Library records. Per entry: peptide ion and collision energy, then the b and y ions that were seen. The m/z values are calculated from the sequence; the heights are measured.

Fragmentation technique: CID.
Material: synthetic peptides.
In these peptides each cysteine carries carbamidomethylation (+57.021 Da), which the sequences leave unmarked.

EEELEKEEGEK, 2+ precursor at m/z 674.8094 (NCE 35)
259.092	8	b2
276.155	2	y2
333.177	39	y3
360.182	2	y6^2
388.135	14	b3
424.703	1	y7^2
444.203	13	b7^2
462.219	40	y4
481.245	30	y8^2
501.219	5	b4
537.235	68	b9^2
545.767	100	y9^2
591.262	48	y5
601.757	25	b10^2
610.288	40	y10^2
630.262	15	b5
719.357	84	y6
758.357	6	b6
848.400	80	y7
887.399	19	b7
961.484	54	y8
1016.442	27	b8
1073.463	6	b9
1090.526	27	y9
1202.506	22	b10

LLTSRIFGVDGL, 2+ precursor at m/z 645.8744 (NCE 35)
227.175	3	b2
304.150	25	y3
328.223	2	b3
342.724	1	b6^2
403.219	2	y4
438.751	2	y8^2
444.769	2	b8^2
460.240	27	y5
482.267	1	y9^2
494.303	9	b9^2
532.790	9	y10^2
551.816	24	b10^2
571.356	18	b5
580.327	12	b11^2
589.332	10	y11^2
607.309	23	y6
684.440	25	b6
720.393	5	y7
831.509	54	b7
876.494	4	y8
888.530	8	b8
963.526	3	y9
987.599	100	b9
1064.573	19	y10
1102.625	10	b10
1159.647	2	b11

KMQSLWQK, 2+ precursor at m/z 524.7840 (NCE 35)
260.143	10	b2
275.171	5	y2
294.662	2	b5^2
331.187	2	y5^2
387.702	4	b6^2
388.201	6	b3
395.216	3	y6^2
451.731	7	b7^2
460.737	7	y7^2
461.251	21	y3
475.233	7	b4
574.335	6	y4
588.317	19	b5
661.367	36	y5
774.397	33	b6
789.425	50	y6
902.455	29	b7
920.466	100	y7

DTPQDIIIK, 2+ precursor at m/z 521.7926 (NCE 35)
217.082	4	b2
260.197	2	y2
373.281	2	y3
413.755	100	y7^2
486.365	2	y4
601.392	2	y5
670.304	1	b6
783.388	2	b7
826.503	17	y7
896.472	4	b8

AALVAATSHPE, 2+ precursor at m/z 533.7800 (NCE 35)
245.113	33	y2
256.166	26	b3
355.234	37	b4
356.667	5	y7^2
382.172	31	y3
406.201	2	y8^2
426.271	35	b5
460.253	2	b10^2
462.743	30	y9^2
469.204	35	y4
497.308	31	b6
498.261	8	y10^2
570.252	42	y5
598.356	21	b7
641.289	56	y6
685.388	19	b8
712.326	100	y7
811.394	30	y8
822.447	49	b9
924.479	6	y9

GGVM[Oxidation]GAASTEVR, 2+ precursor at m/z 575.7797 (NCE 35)
175.119	18	y1
214.119	8	b3
274.187	20	y2
331.677	2	y6^2
361.154	32	b4
395.706	3	y8^2
403.230	23	y3
418.175	8	b5
469.224	100	y9^2
489.213	40	b6
504.278	58	y4
518.758	48	y10^2
547.269	35	y11^2
560.250	73	b7
591.310	75	y5
647.282	18	b8
662.347	88	y6
733.384	25	y7
748.329	7	b9
790.405	82	y8
877.372	15	b10
937.441	15	y9
976.440	17	b11

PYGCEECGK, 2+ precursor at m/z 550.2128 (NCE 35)
204.134	2	y2
261.123	13	b2
318.145	4	b3
364.165	9	y3
391.644	1	y6^2
478.175	4	b4
493.208	9	y4
501.686	9	y8^2
607.218	4	b5
622.250	8	y5
736.261	5	b6
782.281	8	y6
839.302	100	y7
896.291	2	b7
953.313	2	b8
1002.366	25	y8

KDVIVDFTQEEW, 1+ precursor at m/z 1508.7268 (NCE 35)
456.282	6	b4
555.350	31	b5
591.241	8	y4
670.377	71	b6
692.289	4	y5
817.445	33	b7
839.357	6	y6
918.493	37	b8
954.384	2	y7
1046.552	31	b9
1053.452	4	y8
1175.594	62	b10
1304.637	100	b11

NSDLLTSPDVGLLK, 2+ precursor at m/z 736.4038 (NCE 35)
260.197	2	y2
317.109	10	b3
373.281	1	y3
430.193	30	b4
529.371	11	y5
543.277	41	b5
635.866	1	y12^2
644.325	29	b6
679.382	1	y13^2
741.451	7	y7
828.410	66	b8
929.530	100	y9
943.437	2	b9
1042.505	42	b10
1155.698	7	y11
1212.611	4	b12
1270.725	3	y12
1325.695	4	b13

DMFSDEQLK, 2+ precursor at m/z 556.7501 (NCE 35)
247.075	31	b2
260.197	3	y2
388.255	3	y3
394.143	19	b3
433.716	21	y7^2
481.175	6	b4
499.237	3	y8^2
517.298	6	y4
596.202	3	b5
632.325	14	y5
719.357	67	y6
725.245	2	b6
853.303	3	b7
866.425	100	y7
966.387	10	b8

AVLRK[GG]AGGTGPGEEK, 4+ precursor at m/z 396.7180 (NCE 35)
171.113	10	b2
270.836	1	b7^3
276.155	5	y2
280.140	60	y5^2
284.197	3	b3
308.650	12	y6^2
341.722	1	b5^2
342.533	5	b10^3
359.174	1	y7^2
374.884	4	b11^3
377.240	4	b6^2
382.191	2	y11^3
387.685	15	y8^2
405.198	3	y3
405.751	1	b7^2
434.262	4	b8^2
436.905	2	b13^3
440.298	1	b4
451.714	3	y10^2
462.219	30	y4
471.920	100	y13^3
484.785	10	b9^2
504.942	20	y14^3
513.296	64	b10^2
559.272	11	y5
561.823	1	b11^2
590.333	2	b12^2
616.294	2	y6

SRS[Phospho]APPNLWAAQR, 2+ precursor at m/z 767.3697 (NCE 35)
244.140	7	b2
303.178	3	y2
374.215	4	y3
411.139	7	b3
445.252	8	y4
482.176	3	b4
526.785	8	y9^2
562.304	3	y10^2
579.229	4	b5
580.766	1	b10^2
616.285	1	b11^2
631.331	11	y5
645.803	2	y11^2
676.281	2	b6
680.314	5	b12^2
723.854	2	y12^2
744.415	11	y6
790.324	6	b7
858.458	1	y7
903.408	6	b8
955.511	6	y8
1052.564	100	y9
1089.488	7	b9
1123.601	27	y10
1160.525	5	b10
1231.562	2	b11
1290.599	6	y11
1359.620	5	b12

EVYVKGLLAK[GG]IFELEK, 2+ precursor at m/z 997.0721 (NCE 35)
389.239	9	y3
392.182	15	b3
451.771	2	b8^2
491.250	12	b4
518.282	10	y4
602.850	3	y9^2
608.358	3	b10^2
619.345	4	b5
659.392	4	y10^2
665.350	22	y5
676.366	5	b6
738.435	4	b12^2
751.951	39	y12^2
778.435	29	y6
789.451	15	b7
801.485	16	y13^2
802.956	4	b13^2
859.498	7	b14^2
883.017	23	y14^2
902.535	18	b8
924.019	16	b15^2
932.551	80	y15^2
973.572	12	b9
1020.572	22	y7
1091.609	44	y8
1204.694	35	y9
1215.710	15	b10
1317.778	13	y10
1328.794	17	b11
1374.799	100	y11
1475.862	11	b12
1502.894	24	y12
1601.963	3	y13
1604.905	11	b13
1717.989	7	b14
1847.031	2	b15

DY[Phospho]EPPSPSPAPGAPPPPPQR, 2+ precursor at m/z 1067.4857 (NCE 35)
497.283	3	y4
594.336	5	y5
634.841	2	y13^2
683.367	2	y14^2
691.389	8	y6
769.244	5	b6
788.441	100	y7
823.936	95	y17^2
859.478	6	y8
888.457	7	y18^2
953.329	7	b8
1009.972	2	y19^2
1013.553	32	y10
1050.382	5	b9
1121.419	19	b10
1181.643	10	y12
1275.493	1	b12
1346.530	61	b13
1365.727	17	y14
1443.583	4	b14
1540.636	2	b15
1549.812	1	y16
1637.688	3	b16
1959.852	1	b19